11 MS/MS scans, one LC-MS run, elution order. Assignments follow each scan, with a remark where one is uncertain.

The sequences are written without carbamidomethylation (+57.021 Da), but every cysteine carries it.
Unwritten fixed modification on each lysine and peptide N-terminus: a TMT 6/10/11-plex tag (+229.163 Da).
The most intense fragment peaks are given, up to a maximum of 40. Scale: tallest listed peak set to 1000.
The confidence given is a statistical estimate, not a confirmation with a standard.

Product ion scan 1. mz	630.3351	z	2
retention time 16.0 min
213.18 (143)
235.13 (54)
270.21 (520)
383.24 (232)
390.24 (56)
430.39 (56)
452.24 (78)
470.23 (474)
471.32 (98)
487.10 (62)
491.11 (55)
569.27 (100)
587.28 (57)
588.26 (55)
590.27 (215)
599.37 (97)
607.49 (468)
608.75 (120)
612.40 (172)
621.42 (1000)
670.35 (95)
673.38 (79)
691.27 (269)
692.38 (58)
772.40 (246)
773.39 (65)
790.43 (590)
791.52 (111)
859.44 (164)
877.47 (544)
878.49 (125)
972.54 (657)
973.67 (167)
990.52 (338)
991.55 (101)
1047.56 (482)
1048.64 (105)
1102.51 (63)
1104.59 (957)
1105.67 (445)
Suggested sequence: CTVTVSIGGH (high)
PTMs: only the fixed ones; Elemental formula: C50[13C]4H91N14[15N]O17S; Source protein: Filamin-A (FLNA, P21333); Order not fixed by the main ion series: none
Matched peaks: y2 (213.18) | y3 (270.21) | y4 (383.24) | b1 (390.24) | y5-H2O (452.24) | y5 (470.23) | y5+i (471.32) | b2 (491.11) | y6 (569.27) | b3 (590.27) | prec-H2O²⁺ (621.42) | y7 (670.35) | b4-H2O (673.38) | b4 (691.27) | b4+i (692.38) | b5-H2O (772.40) | b5-H2O+i (773.39) | b5 (790.43) | b5+i (791.52) | b6-H2O (859.44) | b6 (877.47) | b6+i (878.49) | b7-H2O (972.54) | b7-H2O+i (973.67) | b7 (990.52) | b7+i (991.55) | b8 (1047.56) | b8+i (1048.64) | b9 (1104.59) | b9+i (1105.67)

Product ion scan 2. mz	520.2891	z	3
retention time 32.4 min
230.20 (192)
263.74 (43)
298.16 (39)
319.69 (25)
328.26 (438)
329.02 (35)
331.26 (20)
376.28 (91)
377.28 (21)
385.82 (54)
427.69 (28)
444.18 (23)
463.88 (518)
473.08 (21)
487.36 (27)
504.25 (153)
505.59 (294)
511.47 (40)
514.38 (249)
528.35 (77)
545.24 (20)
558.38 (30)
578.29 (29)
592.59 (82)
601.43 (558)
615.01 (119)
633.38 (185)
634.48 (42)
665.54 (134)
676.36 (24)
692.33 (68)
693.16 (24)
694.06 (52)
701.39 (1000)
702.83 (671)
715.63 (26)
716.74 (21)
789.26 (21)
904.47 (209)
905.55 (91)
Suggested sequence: TITMLDEQK, carrying a sodium ion in place of a proton (+21.982 Da) at an undetermined site (low)
Matched peaks: b1 (331.26) | y1 (376.28) | y1+i (377.28) | y4²⁺ (385.82) | b2 (444.18) | b6²⁺ (463.88) | y2-NH3 (487.36) | y2 (504.25) | prec-H2O³⁺ (514.38) | b3 (545.24) | y7²⁺ (558.38) | b8²⁺ (592.59) | y8²⁺ (615.01) | y3 (633.38) | y3+i (634.48) | b4 (676.36)

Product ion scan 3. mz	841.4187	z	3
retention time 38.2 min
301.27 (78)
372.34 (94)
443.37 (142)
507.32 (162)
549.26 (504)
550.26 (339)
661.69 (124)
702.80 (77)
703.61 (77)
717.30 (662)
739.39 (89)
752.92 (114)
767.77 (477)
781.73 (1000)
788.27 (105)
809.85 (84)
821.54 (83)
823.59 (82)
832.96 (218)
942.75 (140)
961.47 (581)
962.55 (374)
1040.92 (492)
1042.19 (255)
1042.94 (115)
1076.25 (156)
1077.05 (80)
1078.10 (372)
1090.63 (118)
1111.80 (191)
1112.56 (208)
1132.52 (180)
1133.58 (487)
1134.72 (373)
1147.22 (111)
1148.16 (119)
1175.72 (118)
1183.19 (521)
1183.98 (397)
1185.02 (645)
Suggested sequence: no reliable match

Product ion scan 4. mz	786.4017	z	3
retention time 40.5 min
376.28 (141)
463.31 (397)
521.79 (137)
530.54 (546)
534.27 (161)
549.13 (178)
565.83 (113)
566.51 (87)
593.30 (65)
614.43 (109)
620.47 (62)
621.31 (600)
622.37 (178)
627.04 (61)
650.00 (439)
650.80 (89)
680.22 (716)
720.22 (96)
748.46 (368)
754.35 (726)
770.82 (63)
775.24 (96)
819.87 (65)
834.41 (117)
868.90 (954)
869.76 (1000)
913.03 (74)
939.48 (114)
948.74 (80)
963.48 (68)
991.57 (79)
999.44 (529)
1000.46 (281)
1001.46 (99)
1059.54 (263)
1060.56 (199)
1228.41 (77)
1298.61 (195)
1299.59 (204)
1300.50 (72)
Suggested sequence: VSSSDYMPMAPQNVSASK (high)
PTMs: only the fixed ones; Elemental formula: C95[13C]8H167N23[15N]2O33S2; Source protein: Insulin receptor substrate 4 (IRS4, O14654); Order not fixed by the main ion series: V1-M7, P8-M9, P11-Q12
Matched peaks: y1 (376.28) | y2 (463.31) | y8²⁺ (530.54) | y3 (534.27) | y9²⁺ (565.83) | b9²⁺ (614.43) | y4 (621.31) | y4+i (622.37) | b10²⁺ (650.00) | y11²⁺ (680.22) | b13²⁺ (819.87) | y6 (834.41) | b14²⁺ (868.90) | b17²⁺ (991.57) | b7 (999.44) | b7+i (1000.46) | y8 (1059.54) | y8+i (1060.56) | b10 (1298.61)

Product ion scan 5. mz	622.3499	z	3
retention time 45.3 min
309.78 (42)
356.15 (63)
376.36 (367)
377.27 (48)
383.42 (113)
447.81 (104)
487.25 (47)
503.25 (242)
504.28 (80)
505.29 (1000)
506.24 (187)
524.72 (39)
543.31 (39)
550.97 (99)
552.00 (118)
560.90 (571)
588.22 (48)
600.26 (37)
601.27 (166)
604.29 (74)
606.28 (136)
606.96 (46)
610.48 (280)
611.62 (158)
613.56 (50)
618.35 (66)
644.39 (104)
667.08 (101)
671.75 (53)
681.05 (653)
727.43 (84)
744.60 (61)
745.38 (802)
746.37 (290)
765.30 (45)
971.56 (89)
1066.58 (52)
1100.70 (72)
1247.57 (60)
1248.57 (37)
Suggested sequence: LSITTPEEM[+15.9949]IEK (high)
PTMs: oxidation on M9; Elemental formula: C76[13C]8H143N15[15N]2O27S; Source protein: Coxsackievirus and adenovirus receptor (CXADR, P78310); Order not fixed by the main ion series: L1-I3, P6-E7
Matched peaks: y3²⁺ (309.78) | y1 (376.36) | y1+i (377.27) | y4²⁺ (383.42) | y5²⁺ (447.81) | y2-H2O (487.25) | y6-H2O²⁺ (503.25) | y2 (505.29) | y2+i (506.24) | b3 (543.31) | b8²⁺ (550.97) | y7-H2O²⁺ (552.00) | y7²⁺ (560.90) | y3-NH3 (601.27) | y3 (618.35) | b4 (644.39) | b10-H2O²⁺ (671.75) | b10²⁺ (681.05) | b5-H2O (727.43) | b11²⁺ or b5 (745.38) | y4 (765.30) | b7 (971.56) | b8 (1100.70) | b9 (1247.57) | b9+i (1248.57)

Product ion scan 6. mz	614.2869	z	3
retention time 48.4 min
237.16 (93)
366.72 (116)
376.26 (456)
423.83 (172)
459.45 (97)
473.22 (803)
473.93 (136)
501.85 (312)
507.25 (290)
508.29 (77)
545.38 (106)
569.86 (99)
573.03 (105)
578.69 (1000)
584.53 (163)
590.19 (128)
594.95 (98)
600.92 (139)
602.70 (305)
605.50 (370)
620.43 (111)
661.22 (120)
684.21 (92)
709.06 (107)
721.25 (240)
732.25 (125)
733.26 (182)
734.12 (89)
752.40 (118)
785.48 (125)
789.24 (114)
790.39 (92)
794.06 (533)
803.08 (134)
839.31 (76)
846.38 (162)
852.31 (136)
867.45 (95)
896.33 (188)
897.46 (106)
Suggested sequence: DMNAANVGWNNSTFA (fairly high)
PTMs: only the fixed ones; Elemental formula: C76[13C]4H118N21[15N]O26S; Source protein: Macrophage migration inhibitory factor (MIF, P14174); Order not fixed by the main ion series: D1-N3, F14-A15
Matched peaks: y2 (237.16) | b7²⁺ (473.22) | b8²⁺ (501.85) | b3 (590.19) | b9²⁺ (594.95) | b4 (661.22) | b11²⁺ (709.06) | b5 (732.25) | b12²⁺ (752.40) | b13-H2O²⁺ (794.06) | b13²⁺ (803.08) | y7 (839.31) | b6 (846.38) | b14-H2O²⁺ (867.45) | y8 (896.33) | y8+i (897.46)

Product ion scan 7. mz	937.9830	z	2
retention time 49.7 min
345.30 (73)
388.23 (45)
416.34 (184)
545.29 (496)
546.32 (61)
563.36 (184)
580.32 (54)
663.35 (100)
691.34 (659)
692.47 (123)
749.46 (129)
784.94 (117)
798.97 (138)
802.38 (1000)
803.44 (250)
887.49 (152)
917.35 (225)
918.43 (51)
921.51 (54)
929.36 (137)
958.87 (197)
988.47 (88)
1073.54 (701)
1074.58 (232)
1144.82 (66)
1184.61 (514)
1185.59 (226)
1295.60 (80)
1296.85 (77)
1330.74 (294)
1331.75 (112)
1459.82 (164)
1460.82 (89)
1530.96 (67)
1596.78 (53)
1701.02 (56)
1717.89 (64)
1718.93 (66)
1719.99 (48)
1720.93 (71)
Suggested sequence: WFQPVAN[+0.9840]AADAEAVR (high)
PTMs: deamidation on N7; Elemental formula: C82[13C]4H128N21[15N]O25; Source protein: Insulin receptor substrate 4 (IRS4, O14654); Order not fixed by the main ion series: P4-V5, A8-D10, A11-E12, A13-V14
Matched peaks: y3 (345.30) | a1 (388.23) | b1 (416.34) | y5 (545.29) | b2 (563.36) | a3 (663.35) | b3 (691.34) | b3+i (692.47) | y8 (802.38) | y8+i (803.44) | b5 (887.49) | y9 (917.35) | y9+i (918.43) | y10 (988.47) | b7 (1073.54) | b7+i (1074.58) | y12 (1184.61) | y12+i (1185.59) | y13-NH3 (1295.60) | b10 (1330.74) | b10+i (1331.75) | y14 (1459.82) | y14+i (1460.82) | b14 (1701.02)

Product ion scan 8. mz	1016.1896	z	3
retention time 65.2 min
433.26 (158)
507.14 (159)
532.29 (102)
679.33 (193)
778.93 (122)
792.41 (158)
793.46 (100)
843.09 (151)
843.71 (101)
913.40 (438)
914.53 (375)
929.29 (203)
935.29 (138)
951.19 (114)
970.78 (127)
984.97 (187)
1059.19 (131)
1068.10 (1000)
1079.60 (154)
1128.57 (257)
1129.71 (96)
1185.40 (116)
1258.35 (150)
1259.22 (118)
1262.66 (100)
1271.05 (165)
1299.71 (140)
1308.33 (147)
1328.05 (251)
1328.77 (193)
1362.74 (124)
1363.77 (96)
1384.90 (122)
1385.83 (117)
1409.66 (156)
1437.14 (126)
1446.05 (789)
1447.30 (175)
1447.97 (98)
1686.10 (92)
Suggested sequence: YGGPPPDSVYSGQQPSVGTEIFVGK with a sodium ion in place of a proton (+21.982 Da) (unlocalised) (low)
Matched peaks: y2 (433.26) | b3 (507.14) | y3 (532.29) | y4 (679.33) | y5 (792.41) | y5+i (793.46) | b7 (913.40) | b22²⁺ (1258.35) | b10 (1262.66) | y22²⁺ (1271.05) | y24²⁺ (1328.05)

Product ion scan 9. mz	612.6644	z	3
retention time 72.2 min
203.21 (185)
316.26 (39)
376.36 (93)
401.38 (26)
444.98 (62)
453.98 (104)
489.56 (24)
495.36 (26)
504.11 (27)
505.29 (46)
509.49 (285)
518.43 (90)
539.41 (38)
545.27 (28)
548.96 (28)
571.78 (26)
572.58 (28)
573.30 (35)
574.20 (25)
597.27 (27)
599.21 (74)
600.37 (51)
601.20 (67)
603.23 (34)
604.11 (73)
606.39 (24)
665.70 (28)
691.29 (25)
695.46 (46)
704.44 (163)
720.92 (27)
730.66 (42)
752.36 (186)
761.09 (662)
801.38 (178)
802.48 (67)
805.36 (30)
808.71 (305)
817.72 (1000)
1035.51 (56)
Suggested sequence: LGYAGNTEPQFIIPS (fairly high)
PTMs: only the fixed ones; Elemental formula: C82[13C]4H131N18[15N]O25; Order not fixed by the main ion series: L1-G5, Q10-I12, P14-S15
Matched peaks: y2 (203.21) | y3 (316.26) | b7²⁺ (453.98) | b8-H2O²⁺ (509.49) | b8²⁺ (518.43) | b3-H2O (545.27) | b5 (691.29) | b11-H2O²⁺ (695.46) | y6 (704.44) | b12-H2O²⁺ or b12-NH3²⁺ (752.36) | b12²⁺ (761.09) | y7 (801.38) | y7+i (802.48) | b6 (805.36) | b13-H2O²⁺ (808.71) | b13²⁺ (817.72) | b8 (1035.51)

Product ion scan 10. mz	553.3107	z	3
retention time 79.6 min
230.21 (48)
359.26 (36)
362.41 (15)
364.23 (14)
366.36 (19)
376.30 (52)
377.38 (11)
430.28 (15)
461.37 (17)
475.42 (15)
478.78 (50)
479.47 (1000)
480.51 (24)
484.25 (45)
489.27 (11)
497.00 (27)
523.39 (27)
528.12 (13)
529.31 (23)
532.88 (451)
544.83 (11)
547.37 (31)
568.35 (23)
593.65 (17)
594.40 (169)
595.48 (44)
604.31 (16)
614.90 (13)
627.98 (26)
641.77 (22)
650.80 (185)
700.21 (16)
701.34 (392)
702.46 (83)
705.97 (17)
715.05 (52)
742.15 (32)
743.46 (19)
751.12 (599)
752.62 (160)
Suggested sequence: EAVGDLLDAFK plus a sodium ion in place of a proton (+21.982 Da), site not determined (fairly high)
Source protein: Eukaryotic translation initiation factor 4 gamma 1 (EIF4G1, Q04637)
Matched peaks: y1 (376.30) | y1+i (377.38) | y6²⁺ (479.47) | y2 (523.39) | b3 (529.31) | b8²⁺ (532.88) | prec-H2O³⁺ (547.37) | y3 (594.40) | y3+i (595.48) | y10²⁺ (650.80) | b5 (701.34) | b5+i (702.46)

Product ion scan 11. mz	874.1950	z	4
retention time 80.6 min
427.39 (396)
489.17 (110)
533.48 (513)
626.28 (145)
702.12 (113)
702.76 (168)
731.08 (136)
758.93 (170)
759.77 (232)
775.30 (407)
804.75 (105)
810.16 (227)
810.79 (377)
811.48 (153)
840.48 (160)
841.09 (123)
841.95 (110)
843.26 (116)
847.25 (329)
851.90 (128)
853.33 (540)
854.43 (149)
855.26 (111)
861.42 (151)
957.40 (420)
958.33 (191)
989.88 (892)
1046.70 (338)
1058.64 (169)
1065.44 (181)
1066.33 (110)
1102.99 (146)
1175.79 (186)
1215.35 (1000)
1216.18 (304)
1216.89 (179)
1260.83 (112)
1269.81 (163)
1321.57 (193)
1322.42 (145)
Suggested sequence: MQHLNPDPQLIPEQITTDITPECLVSPR and a sodium ion in place of a proton (+21.982 Da), position not fixed by the fragments (low)
Matched peaks: b5²⁺ (427.39) | b2 (489.17) | b7²⁺ (533.48) | b3 (626.28) | b10²⁺ (702.76) | y6 (731.08) | b11²⁺ (758.93) | y7-NH3 (843.26) | b5 (853.33) | b5+i (854.43) | y8 (957.40) | y8+i (958.33) | y17²⁺ (989.88) | y9 (1058.64) | b7 (1065.44) | b7+i (1066.33) | y19²⁺ (1102.99) | y21²⁺ (1215.35) | y23²⁺ (1321.57)

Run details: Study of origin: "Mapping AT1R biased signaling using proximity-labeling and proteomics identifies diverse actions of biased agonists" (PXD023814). Sample from Homo sapiens. Sample conditions: material: cells (streptavidin-enriched proximity-labeled proteins); genotype: doxycycline-inducible AT1R-APEX overexpression; extract: biotin-streptavidin enrichment; method: TMT multiplexed labeling, Orbitrap. Peptides were generated by digestion with trypsin. Peptide fragmentation: CID. Fragment tolerance: 0.5 m/z.